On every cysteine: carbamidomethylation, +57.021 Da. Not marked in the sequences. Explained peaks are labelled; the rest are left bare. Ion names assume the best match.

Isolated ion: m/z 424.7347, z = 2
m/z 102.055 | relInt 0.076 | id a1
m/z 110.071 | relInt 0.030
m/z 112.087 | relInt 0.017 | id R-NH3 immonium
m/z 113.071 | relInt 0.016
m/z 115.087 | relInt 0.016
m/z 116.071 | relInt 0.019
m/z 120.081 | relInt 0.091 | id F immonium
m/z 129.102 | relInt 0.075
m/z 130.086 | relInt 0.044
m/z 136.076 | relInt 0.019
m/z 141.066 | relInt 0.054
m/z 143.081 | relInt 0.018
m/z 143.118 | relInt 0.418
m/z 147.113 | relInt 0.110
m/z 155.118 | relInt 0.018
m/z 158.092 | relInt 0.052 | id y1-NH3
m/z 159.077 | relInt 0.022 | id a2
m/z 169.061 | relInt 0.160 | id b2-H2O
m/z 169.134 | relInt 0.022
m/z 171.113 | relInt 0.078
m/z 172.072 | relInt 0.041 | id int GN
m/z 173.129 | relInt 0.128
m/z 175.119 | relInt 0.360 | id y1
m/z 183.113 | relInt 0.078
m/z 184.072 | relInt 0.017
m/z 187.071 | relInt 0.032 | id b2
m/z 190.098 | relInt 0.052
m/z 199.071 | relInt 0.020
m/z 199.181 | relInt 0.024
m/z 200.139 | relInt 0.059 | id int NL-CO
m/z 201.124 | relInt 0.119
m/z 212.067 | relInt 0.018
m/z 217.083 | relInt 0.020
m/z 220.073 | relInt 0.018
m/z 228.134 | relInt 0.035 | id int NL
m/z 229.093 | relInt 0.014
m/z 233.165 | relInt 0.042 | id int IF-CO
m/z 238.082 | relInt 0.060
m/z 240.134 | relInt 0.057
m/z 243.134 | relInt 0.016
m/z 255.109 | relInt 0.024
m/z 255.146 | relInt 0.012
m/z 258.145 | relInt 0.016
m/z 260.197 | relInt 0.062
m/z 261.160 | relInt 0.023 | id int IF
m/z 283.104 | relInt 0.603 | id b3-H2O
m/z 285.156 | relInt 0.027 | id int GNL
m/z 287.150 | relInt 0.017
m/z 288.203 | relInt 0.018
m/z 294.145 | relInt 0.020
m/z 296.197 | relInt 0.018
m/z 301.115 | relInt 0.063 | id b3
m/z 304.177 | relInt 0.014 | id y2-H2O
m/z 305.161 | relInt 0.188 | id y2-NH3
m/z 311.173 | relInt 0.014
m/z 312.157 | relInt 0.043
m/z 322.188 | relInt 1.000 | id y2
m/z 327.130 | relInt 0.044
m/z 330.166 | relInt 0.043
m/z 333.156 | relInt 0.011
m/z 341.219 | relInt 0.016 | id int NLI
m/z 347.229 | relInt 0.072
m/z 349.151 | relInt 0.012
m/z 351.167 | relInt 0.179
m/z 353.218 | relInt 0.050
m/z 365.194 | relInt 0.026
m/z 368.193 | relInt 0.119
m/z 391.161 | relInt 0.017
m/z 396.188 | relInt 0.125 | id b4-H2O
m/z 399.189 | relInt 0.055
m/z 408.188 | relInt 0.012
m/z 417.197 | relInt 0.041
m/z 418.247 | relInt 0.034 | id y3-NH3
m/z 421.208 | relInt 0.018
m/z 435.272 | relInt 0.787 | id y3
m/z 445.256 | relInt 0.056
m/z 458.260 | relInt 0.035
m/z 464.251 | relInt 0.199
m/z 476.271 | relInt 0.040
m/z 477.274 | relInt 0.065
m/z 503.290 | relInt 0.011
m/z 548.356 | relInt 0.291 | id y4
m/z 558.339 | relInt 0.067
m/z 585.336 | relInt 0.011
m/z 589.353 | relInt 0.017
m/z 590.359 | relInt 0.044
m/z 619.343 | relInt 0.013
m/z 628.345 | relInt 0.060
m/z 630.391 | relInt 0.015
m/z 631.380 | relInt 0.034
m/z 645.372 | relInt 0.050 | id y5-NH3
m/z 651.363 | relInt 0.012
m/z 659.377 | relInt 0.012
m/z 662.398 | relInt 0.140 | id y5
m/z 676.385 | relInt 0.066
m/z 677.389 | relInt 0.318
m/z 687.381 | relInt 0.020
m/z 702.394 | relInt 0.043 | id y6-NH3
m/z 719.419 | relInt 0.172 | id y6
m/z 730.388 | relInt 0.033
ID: EGNLIFR (99%)
Molecular formula: C38H61N11O11; Precursor mass error: -0.4 ppm; Backbone bonds with an ion: 6 of 6; Protein match: Succinyl-CoA:3-ketoacid-coenzyme A transferase (g.39555, A0A1B6GFN6); Residues: 209-215; Measured neutral mass: 847.455 Da; Residues the ladder does not order: none

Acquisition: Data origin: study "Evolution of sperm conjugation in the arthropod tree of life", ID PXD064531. Sample details: organism: Cuerna striata; material: spermatostyles (pooled from several males); extract: SDS-PAGE gel slice, in-gel tryptic digest; fraction: gel slice 2. Digestion enzyme: trypsin. Measurements were performed with Orbitrap Fusion Lumos as the instrument.